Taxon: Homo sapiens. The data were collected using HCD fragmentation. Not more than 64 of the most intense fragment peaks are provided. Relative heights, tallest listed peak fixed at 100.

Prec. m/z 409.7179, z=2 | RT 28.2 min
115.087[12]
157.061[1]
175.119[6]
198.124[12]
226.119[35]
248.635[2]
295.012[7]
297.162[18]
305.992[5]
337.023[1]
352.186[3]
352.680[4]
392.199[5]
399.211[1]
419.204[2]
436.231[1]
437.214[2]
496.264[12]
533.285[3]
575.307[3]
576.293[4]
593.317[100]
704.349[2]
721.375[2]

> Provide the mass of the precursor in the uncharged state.
The m/z less the proton mass (1.00728), all multiplied by 2, is 817.421 Da.

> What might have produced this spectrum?
PQPPSHR
Match confidence: high, 99%

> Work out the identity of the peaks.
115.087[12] ?
157.061[1] ?
175.119[6] y1
198.124[12] a2
226.119[35] b2
248.635[2] y4²⁺
295.012[7] ?
297.162[18] y5²⁺
305.992[5] ?
337.023[1] ?
352.186[3] y6-H2O²⁺
352.680[4] y6-NH3²⁺
392.199[5] ?
399.211[1] y3
419.204[2] PPSH internal
436.231[1] ?
437.214[2] ?
496.264[12] y4
533.285[3] ?
575.307[3] y5-H2O
576.293[4] y5-NH3
593.317[100] y5
704.349[2] y6-NH3
721.375[2] y6

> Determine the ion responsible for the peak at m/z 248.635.
m/z 248.635 is assigned as y4²⁺, that is, the last 4 residues (PSHR), charge 2+.

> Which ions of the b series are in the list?
b2.